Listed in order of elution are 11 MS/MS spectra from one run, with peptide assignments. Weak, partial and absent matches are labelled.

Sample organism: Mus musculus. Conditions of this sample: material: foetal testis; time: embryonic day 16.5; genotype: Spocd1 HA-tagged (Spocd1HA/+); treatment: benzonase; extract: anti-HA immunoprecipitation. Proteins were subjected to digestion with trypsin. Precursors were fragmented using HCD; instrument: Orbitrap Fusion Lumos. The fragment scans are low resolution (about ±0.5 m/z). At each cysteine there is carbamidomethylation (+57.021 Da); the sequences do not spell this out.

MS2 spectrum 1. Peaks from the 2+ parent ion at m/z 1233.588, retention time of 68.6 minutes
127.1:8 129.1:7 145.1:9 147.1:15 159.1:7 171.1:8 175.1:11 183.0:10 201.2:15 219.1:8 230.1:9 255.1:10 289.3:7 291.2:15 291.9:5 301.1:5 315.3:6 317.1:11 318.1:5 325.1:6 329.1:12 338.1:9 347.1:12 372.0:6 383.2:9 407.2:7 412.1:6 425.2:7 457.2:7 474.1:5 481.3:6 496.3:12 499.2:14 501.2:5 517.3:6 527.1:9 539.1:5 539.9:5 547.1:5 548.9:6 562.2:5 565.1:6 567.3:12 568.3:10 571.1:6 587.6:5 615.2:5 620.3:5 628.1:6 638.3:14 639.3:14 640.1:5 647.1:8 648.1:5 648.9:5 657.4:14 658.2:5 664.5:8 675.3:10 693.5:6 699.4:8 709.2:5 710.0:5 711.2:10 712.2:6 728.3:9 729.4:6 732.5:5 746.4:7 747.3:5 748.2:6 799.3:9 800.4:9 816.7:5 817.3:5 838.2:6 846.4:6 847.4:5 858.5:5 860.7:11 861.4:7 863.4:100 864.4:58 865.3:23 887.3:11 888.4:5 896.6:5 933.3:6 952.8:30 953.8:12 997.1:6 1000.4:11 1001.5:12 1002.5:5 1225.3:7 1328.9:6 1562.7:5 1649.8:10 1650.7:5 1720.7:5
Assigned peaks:
mz,ion
175.1,y1
230.1,b2
289.3,a3
317.1,b3
338.1,y2
407.2,y3-H2O
425.2,y3
457.2,b5-H2O
496.3,y4
562.2,b6
567.3,y5
620.3,y6-H2O
638.3,y6
657.4,b7-H2O
675.3,b7
728.3,b8-H2O
746.4,b8
799.3,b9-H2O
800.4,b9-NH3
817.3,b9
846.4,y8-H2O
860.7,y16(2+)
887.3,b10-NH3
888.4,b10-NH3 isotope
952.8,y18(2+)
1001.5,y9
1002.5,y9 isotope
1562.7,y14
1649.8,y15
1650.7,y15 isotope
1720.7,y16
Sequence: TQSSASLAASYAAQQHPQ[Deamidated]AAASYR (80%) / TQSSASLAASYAAQ[Deamidated]QHPQAAASYR (10%) / TQSSASLAASYAAQQ[Deamidated]HPQAAASYR (5%)
Localization is not certain.

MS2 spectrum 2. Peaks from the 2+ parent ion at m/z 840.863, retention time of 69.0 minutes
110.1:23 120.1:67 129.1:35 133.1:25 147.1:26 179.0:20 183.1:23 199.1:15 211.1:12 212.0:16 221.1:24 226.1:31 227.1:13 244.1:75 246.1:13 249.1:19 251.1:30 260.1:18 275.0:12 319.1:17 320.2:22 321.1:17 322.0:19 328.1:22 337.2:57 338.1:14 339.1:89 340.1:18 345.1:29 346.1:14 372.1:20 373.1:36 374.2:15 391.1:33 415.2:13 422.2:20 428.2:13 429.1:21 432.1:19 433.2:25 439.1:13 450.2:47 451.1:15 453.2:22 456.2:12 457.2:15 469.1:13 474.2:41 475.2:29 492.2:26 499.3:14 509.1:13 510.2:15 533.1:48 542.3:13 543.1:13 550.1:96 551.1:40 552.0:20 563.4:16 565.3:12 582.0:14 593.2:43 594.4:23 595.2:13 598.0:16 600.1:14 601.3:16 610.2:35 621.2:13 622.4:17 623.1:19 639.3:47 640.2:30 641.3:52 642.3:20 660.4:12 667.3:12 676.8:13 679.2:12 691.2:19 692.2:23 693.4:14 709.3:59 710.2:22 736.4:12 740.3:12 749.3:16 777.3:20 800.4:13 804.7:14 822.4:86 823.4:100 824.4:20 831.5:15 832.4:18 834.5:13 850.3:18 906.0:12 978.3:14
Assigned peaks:
mz,ion
120.1,Imm-F
179.0,y1
226.1,b2-H2O
244.1,b2
339.1,y2
373.1,b3-H2O
391.1,b3
453.2,y3
474.2,b4-H2O
492.2,b4
550.1,y4
551.1,y4 isotope
831.5,prec-H2O(2+)
850.3,y7
978.3,y8
Sequence: ENFTPLKEGNPNCC picked at isotope +1 (99%)
Calculated monoisotopic mass: 1678.7079 Da
Order not shown by the fragments: E1-N2, P5-L6, E8-N10

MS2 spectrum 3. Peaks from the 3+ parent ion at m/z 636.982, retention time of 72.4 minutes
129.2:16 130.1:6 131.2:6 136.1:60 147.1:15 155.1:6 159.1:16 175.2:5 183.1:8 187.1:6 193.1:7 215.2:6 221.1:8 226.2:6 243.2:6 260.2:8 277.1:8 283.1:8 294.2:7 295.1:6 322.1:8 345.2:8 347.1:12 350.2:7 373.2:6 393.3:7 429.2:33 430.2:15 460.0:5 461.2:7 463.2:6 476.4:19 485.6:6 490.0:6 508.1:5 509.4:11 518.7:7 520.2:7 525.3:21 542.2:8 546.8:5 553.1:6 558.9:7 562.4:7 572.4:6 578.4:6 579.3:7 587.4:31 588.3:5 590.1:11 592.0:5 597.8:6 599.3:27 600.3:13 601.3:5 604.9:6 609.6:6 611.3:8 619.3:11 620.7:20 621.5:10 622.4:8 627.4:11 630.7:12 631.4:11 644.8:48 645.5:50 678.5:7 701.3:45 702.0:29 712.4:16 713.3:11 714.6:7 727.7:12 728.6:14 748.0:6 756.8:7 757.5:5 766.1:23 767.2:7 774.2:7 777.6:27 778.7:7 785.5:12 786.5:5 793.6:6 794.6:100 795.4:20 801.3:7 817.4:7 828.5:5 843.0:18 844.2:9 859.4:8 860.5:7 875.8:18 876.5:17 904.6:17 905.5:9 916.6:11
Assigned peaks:
mz,ion
129.2,y1-H2O
136.1,Imm-Y
147.1,y1
159.1,b2
260.2,y2
294.2,a3
322.1,b3
347.1,y3
508.1,b5
509.4,b11-H2O(2+)
558.9,y10(2+)
587.4,y11(2+)
631.4,prec-H2O(3+)
644.8,y12(2+)
701.3,y13(2+)
766.1,y14(2+)
794.6,y15(2+)
904.6,y17(2+)
Sequence: TGYGEIN[Deamidated]GNAGEREISLK (85%)
Calculated monoisotopic mass: 1907.9225 Da
Order not shown by the fragments: N9-I15

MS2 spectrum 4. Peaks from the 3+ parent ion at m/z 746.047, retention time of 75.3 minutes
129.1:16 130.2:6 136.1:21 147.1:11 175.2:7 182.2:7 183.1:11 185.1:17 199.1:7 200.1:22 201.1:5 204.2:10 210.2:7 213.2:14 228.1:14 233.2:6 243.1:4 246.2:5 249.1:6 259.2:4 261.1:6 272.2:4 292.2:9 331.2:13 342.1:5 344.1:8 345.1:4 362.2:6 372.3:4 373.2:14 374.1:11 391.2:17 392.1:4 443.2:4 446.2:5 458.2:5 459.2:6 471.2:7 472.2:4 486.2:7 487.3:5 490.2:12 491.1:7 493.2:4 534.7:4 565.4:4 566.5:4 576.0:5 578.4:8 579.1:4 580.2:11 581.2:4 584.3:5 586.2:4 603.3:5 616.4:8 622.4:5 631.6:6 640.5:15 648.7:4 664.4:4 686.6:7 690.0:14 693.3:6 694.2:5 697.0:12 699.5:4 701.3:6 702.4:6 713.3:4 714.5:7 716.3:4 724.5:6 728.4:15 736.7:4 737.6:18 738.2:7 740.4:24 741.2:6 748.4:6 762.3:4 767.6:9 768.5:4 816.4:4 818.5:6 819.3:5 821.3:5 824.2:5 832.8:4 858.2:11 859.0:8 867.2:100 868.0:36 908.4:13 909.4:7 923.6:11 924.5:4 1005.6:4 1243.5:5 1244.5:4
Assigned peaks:
mz,ion
129.1,y1-H2O
136.1,Imm-Y
147.1,y1
200.1,a2
204.2,y2
228.1,b2
373.2,b3-H2O
391.2,b3
392.1,b3 isotope
486.2,b4-H2O
493.2,y5
578.4,y16(3+)
580.2,y6
581.2,y6 isotope
616.4,y17(3+)
622.4,y12(2+)
693.3,y7
740.4,prec-H2O(3+)
767.6,y14(2+)
818.5,y15(2+)
821.3,y8
858.2,y16-H2O(2+)
867.2,y16(2+)
923.6,y17(2+)
1243.5,y12
1244.5,y12 isotope
Sequence: QVYIPTYKPNPNQISSSN[Deamidated]GK (95%)
Calculated monoisotopic mass: 2235.1172 Da
Order not shown by the fragments: Q1-V2, Y7-K8, P9-N12, S16-N18

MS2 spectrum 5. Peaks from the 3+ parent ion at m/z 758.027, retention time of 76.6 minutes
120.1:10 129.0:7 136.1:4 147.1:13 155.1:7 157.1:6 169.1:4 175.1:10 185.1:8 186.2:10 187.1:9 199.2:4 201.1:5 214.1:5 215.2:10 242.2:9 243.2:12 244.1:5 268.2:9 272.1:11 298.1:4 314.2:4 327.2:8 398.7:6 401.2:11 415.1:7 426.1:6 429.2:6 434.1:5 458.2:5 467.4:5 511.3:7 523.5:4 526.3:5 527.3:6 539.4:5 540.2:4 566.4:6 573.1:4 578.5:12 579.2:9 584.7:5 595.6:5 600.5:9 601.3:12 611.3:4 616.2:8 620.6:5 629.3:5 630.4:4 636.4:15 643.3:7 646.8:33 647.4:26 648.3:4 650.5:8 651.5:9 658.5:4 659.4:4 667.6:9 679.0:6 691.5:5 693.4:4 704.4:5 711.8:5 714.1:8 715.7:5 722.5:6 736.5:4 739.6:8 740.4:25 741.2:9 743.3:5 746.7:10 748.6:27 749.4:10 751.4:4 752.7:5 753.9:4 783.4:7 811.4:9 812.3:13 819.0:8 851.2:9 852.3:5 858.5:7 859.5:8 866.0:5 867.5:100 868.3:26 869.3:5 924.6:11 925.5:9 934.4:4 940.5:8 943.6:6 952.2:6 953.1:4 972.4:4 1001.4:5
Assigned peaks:
mz,ion
136.1,Imm-Y
175.1,y1
185.1,b2
272.1,y2 or b3
401.2,y3
611.3,y5-NH3
636.4,b7
646.8,y10(2+)
704.4,y11(2+)
783.4,y13(2+)
819.0,y14(2+)
867.5,y15(2+)
Sequence: ALSPGLPASADPCYDEAREPR (99%)
Calculated monoisotopic mass: 2271.0590 Da
Termini: one end was not made by the enzyme
Order not shown by the fragments: A1-L2, S3-L6, S9-A10, P12-R18, E19-P20

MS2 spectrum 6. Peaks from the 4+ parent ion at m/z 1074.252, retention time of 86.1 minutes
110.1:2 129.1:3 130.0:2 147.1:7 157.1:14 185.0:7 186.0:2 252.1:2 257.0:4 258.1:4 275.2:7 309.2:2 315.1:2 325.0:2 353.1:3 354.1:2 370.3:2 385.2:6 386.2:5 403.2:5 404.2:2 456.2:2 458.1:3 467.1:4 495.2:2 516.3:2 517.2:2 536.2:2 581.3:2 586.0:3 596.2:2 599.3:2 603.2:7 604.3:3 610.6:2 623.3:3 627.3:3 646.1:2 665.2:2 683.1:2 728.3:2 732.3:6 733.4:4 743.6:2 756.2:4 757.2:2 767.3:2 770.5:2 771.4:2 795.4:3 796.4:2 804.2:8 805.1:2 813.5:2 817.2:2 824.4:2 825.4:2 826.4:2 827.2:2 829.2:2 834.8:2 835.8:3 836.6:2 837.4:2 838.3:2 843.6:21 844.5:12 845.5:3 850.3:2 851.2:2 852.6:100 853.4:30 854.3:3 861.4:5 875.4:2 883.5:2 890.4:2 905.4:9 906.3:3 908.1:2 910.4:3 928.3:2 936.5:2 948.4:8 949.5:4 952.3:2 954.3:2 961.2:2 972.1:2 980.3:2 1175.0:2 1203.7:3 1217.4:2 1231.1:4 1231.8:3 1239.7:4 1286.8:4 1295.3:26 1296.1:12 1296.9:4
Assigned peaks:
mz,ion
110.1,Imm-H
129.1,y1-H2O
147.1,y1
157.1,a2
185.0,b2
258.1,y2-NH3
275.2,y2
353.1,b4-H2O
385.2,y3-H2O
403.2,y3
458.1,b5
516.3,y4
603.2,y5
732.3,y6
804.2,y14(2+)
852.6,y15(2+)
861.4,y7
948.4,y8
949.5,y8 isotope
1231.1,b24(2+)
1295.3,b25(2+)
Sequence: AIEGSSSSSTGKAPYTLDTLHEDLQPPGTNCESEESIQQK picked at isotope +2 (90%)
Calculated monoisotopic mass: 4290.9710 Da
Order not shown by the fragments: A1-I2, E3-S5, S6-L24, P27-E32

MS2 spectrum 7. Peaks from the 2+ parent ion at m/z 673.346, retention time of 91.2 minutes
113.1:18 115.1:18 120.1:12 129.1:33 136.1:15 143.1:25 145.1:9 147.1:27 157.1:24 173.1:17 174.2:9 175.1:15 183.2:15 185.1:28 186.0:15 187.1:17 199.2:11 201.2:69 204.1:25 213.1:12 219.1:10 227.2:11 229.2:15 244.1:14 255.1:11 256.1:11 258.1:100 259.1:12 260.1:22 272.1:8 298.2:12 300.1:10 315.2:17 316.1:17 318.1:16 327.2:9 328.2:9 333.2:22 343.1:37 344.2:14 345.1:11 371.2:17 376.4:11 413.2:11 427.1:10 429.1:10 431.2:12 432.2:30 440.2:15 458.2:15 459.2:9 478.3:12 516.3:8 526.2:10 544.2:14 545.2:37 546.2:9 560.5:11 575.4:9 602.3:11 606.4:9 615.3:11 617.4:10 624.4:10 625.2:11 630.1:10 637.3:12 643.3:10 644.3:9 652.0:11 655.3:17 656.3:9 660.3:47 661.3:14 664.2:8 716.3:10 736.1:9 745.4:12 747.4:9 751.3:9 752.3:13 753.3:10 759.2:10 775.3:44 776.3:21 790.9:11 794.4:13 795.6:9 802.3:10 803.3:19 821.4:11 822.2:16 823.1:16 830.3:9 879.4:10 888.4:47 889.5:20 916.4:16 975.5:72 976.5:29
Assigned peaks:
mz,ion
115.1,a2
129.1,y1-H2O
143.1,b2
147.1,y1
187.1,y2-NH3
204.1,y2
258.1,b3
315.2,y3-H2O
333.2,y3
343.1,a4
371.2,b4
432.2,y4
440.2,b5-H2O
458.2,b5
545.2,y5
546.2,y5 isotope
643.3,y6-NH3
660.3,y6
661.3,y6 isotope
775.3,y7
776.3,y7 isotope
888.4,y8
889.5,y8 isotope
975.5,y9
976.5,y9 isotope
Sequence: AADISLDN[Deamidated]LVEGK (98%)
Calculated monoisotopic mass: 1344.6773 Da
Order not shown by the fragments: none

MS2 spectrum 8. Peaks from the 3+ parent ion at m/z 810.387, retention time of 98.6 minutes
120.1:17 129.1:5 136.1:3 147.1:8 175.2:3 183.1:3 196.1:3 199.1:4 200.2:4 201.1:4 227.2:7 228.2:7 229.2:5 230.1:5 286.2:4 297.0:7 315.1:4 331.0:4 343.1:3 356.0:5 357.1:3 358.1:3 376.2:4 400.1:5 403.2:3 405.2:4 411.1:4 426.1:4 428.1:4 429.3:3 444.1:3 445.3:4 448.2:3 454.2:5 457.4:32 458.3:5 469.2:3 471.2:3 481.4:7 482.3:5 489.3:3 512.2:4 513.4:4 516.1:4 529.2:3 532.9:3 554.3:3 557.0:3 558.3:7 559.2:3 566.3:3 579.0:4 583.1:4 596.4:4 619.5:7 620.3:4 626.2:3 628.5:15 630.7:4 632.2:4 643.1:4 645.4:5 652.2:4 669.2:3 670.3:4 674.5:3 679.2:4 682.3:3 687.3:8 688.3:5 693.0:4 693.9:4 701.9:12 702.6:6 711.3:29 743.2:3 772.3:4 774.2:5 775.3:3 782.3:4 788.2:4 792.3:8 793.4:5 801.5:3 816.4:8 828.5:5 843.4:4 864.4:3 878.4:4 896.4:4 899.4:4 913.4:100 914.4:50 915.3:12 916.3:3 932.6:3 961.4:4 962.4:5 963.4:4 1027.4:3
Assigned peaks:
mz,ion
120.1,Imm-F
175.2,y1
400.1,b4
445.3,y4
454.2,b5-NH3
457.4,y8(2+)
471.2,b5
558.3,y5
628.5,b13(2+)
643.1,b7
687.3,y6
792.3,y14-H2O(2+) or y14-NH3(2+)
816.4,y7
899.4,b10
913.4,y8
914.4,y8 isotope
1027.4,b11
Sequence: LNGDAGDQGAQNNFIPEELNVGR picked at isotope +1 (95%)
Calculated monoisotopic mass: 2427.1415 Da
Order not shown by the fragments: L1-D4, G6-D7, Q8-A10, F14-I15, N20-G22

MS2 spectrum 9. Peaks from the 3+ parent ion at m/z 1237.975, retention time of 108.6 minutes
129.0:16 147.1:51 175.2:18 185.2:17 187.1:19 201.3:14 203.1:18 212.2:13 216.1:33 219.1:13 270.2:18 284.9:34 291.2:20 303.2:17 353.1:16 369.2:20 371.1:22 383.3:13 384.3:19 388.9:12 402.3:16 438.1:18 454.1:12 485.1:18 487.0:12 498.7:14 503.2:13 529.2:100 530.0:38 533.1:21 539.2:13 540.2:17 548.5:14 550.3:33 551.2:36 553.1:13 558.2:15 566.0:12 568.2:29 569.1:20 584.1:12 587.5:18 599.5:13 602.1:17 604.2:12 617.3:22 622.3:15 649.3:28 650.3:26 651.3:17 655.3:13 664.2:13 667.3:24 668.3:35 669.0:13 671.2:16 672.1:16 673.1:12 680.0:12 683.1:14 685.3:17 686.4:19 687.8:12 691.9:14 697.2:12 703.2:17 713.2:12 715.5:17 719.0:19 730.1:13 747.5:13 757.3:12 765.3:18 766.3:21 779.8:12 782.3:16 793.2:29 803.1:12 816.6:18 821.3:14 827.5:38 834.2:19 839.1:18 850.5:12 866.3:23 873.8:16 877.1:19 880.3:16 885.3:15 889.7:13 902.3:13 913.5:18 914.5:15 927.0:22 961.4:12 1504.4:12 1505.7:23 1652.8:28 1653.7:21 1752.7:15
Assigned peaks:
mz,ion
175.2,y1
216.1,b2
303.2,y2 or b3
402.3,b4
485.1,b5-H2O
503.2,b5
529.2,y4
530.0,y4 isotope
604.2,b6
685.3,b7-H2O
686.4,b7-NH3
703.2,b7
715.5,y6
816.6,y7
913.5,y8
961.4,y19(2+)
1504.4,y29(2+)
1652.8,y16
1653.7,y16 isotope
Sequence: NTSVTTVPNMSQLQTSVGIVPTQAIATGPTADPEKR picked at isotope +2 (85%)
Calculated monoisotopic mass: 3708.8993 Da
Order not shown by the fragments: N1-T2, S3-V4, P8-V17, G18-V20, P21-G28, A31-D32, P33-K35

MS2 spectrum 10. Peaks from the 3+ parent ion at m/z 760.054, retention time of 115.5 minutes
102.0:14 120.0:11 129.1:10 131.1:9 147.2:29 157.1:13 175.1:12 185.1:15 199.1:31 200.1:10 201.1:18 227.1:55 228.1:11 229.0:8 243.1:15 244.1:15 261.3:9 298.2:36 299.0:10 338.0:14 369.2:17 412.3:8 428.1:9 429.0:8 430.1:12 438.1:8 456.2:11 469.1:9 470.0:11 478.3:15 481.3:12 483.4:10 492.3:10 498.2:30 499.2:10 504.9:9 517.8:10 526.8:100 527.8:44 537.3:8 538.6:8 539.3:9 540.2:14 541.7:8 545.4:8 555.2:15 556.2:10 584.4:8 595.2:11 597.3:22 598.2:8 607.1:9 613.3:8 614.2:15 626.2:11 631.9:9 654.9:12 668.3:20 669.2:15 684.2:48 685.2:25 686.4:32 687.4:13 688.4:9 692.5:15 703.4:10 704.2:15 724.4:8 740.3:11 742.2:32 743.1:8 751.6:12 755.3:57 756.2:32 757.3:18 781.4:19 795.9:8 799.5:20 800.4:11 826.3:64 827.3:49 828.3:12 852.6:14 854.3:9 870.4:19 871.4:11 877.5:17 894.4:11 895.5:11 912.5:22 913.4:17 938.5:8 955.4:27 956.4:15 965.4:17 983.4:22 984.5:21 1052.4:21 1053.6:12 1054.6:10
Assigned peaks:
mz,ion
102.0,a1
157.1,y1-H2O
175.1,y1
227.1,b2-H2O
298.2,b3-H2O
492.3,b9(2+)
498.2,y3
499.2,y3 isotope
526.8,y9(2+)
555.2,b5-H2O
597.3,y4
598.2,y4 isotope
613.3,b11(2+)
668.3,b6-H2O
684.2,y5
685.2,y5 isotope
686.4,b6
687.4,b6 isotope
755.3,y6
756.2,y6 isotope
826.3,y7
912.5,b8
938.5,y8-NH3
955.4,y8
956.4,y8 isotope
983.4,b9
1052.4,y9
1053.6,y9 isotope
Sequence: EDAEKLLIALEPEAASVYCR picked at isotope +1 (99%)
Calculated monoisotopic mass: 2276.1358 Da
Order not shown by the fragments: E1-L6, L10-E11, Y18-C19

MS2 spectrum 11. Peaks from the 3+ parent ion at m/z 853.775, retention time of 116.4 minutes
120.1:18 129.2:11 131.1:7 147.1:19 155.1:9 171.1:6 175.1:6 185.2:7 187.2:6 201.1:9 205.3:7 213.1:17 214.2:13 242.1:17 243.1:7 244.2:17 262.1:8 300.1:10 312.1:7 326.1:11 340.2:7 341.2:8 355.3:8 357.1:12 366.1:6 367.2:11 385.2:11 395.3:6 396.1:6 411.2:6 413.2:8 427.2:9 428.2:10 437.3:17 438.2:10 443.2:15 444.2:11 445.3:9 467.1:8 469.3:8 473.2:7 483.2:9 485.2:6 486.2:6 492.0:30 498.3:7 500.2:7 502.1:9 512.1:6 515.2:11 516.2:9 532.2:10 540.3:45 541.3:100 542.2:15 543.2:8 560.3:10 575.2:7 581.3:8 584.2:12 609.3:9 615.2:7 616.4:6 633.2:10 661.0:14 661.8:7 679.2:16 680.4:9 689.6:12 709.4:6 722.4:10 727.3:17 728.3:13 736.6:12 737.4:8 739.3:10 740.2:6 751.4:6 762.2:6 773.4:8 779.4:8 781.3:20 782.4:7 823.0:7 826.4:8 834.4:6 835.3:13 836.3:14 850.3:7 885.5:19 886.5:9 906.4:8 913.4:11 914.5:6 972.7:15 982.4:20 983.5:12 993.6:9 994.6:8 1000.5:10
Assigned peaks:
mz,ion
120.1,Imm-F
147.1,y1
244.2,y2
300.1,b3
340.2,y3-H2O
413.2,b4
492.0,y9(2+)
540.3,y10(2+)
584.2,y5 or y11(2+)
609.3,b6-H2O
661.0,y13(2+)
885.5,y8
886.5,y8 isotope
982.4,y9
983.5,y9 isotope
Sequence: ELGLVDDSPAPGSPGSPPPGFLLNPK picked at isotope +1 (99%)
Calculated monoisotopic mass: 2557.3064 Da
Order not shown by the fragments: E1-G3, V5-S13, P14-S16, P19-N24